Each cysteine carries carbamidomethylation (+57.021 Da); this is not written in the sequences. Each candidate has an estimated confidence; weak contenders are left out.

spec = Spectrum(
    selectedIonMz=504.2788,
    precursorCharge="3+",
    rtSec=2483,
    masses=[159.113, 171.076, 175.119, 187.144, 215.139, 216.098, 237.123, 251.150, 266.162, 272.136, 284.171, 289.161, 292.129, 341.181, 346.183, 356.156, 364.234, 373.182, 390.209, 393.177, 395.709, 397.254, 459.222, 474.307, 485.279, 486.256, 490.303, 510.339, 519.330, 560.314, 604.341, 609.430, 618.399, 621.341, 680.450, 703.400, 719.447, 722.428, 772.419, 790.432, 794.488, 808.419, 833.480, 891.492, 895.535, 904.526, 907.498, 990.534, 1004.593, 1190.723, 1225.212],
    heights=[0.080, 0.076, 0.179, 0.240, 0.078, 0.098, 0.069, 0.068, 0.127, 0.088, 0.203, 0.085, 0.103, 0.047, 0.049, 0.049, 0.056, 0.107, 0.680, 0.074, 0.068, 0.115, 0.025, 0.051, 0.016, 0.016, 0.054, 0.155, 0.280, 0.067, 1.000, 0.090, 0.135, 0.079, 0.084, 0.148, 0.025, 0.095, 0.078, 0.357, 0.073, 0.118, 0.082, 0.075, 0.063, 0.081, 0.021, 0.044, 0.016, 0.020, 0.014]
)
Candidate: KTYQVTSVTITNR
Certainty: 0.99
Theoretical neutral mass: 1509.8151 Da
Bonds covered: 7 of 12
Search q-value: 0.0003
Source protein: Uncharacterized protein isoform X1 (LOC106605344, A0A1S3RWS0)
Position in protein: 77-89
Neutral mass: 1509.815 Da
Order not fixed by the main ion series: K1-V5, T9-I10
Peak identities: 175.119 y1, 187.144 internal TI-CO, 215.139 internal TI, 216.098 internal TN, 272.136 y2-NH3, 289.161 y2, 292.129 internal YQ, 373.182 y3-NH3, 390.209 y3, 393.177 internal TYQ, 395.709 b7-H2O++, 485.279 y4-H2O, 604.341 y5, 703.400 y6, 790.432 y7, 808.419 b7, 891.492 y8, 907.498 b8, 990.534 b9-H2O

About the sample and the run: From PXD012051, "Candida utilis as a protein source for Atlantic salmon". Biological source: Salmo salar. Recorded for this sample: material: blood plasma. enzyme=trypsin. Mass spectrometer: Q Exactive.